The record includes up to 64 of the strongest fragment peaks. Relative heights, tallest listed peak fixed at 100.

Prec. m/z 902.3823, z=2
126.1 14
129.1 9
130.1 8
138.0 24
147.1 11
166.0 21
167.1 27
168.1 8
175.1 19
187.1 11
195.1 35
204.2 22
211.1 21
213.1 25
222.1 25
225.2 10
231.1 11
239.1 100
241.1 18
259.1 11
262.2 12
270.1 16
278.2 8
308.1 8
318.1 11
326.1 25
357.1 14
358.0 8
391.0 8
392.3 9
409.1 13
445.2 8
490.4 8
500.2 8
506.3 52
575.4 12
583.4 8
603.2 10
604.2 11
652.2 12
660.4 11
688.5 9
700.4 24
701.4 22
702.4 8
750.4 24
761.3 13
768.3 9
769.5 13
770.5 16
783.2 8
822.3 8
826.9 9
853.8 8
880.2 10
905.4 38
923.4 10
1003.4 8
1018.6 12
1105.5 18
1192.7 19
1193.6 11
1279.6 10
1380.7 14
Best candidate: THSTSSSIGSGES[+79.9663]PFSR
Confidence in the match: 98%
Modifications: phosphorylation on S13 | Precursor mass error: +1.6 ppm | Explained intensity: 43% | Backbone bonds with an ion: 6 of 16 | Protein: Protein NDRG3 (Ndrg3, Q9QYF9) | Position in protein: 329-345 | Protein's organism: Mus musculus | Neutral mass: 1802.750 Da | Order not fixed by the main ion series: T1-H2, T4-I8, G9-S13, P14-F15
Marked peaks: 175.1 [y1+], 211.1 [a2+], 239.1 [b2+], 262.2 [y2+], 308.1 [b3-H2O+], 326.1 [b3+], 391.0 [y3-H2O+], 409.1 [y3+ or b4-H2O+], 506.3 [y4+], 575.4 [y5-H3PO4+], 583.4 [b6-H2O+], 660.4 [a7+], 761.3 [y7-H3PO4+], 783.2 [b8-H2O+ or y15++], 905.4 [y9-H3PO4+], 1003.4 [y9+], 1018.6 [y10-H3PO4+], 1105.5 [y11-H3PO4+], 1192.7 [y12-H3PO4+], 1193.6 [y12-H3PO4+ M+1], 1279.6 [y13-H3PO4+], 1380.7 [y14-H3PO4+]

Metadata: The sample material stems from Mus musculus. The data come from Orbitrap Fusion Lumos. The fragment scans are low resolution (about ±0.5 m/z).